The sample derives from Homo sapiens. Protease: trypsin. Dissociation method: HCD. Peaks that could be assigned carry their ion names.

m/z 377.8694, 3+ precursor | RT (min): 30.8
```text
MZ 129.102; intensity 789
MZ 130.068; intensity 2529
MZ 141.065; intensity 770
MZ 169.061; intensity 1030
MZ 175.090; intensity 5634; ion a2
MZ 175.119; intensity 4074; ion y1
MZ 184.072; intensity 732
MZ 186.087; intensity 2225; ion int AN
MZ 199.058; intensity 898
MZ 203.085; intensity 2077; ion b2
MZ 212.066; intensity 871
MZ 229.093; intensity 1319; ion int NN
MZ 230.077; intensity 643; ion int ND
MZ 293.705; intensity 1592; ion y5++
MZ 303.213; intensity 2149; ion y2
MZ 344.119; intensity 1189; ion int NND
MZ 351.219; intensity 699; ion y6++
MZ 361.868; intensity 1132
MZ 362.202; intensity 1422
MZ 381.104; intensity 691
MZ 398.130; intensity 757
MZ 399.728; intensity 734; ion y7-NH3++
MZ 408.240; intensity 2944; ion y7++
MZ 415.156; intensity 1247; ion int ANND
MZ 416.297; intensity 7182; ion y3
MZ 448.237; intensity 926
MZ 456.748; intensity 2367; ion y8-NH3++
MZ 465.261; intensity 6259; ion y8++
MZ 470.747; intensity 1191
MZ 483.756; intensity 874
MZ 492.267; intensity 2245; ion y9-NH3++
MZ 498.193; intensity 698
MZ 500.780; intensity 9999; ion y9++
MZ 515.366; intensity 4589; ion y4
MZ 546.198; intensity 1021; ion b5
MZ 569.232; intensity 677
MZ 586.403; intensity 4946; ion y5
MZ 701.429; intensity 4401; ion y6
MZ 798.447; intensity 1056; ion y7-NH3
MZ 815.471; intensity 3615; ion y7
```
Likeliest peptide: MANNDAVLKR (99%)
Mods: none; Theoretical neutral mass: 1130.5866 Da; Share of listed intensity explained: 82%; Bonds covered: 9 of 9; Source protein: Aminoacyl tRNA synthase complex-interacting multifunctional protein 1 (AIMP1, Q12904); Measured neutral mass: 1130.586 Da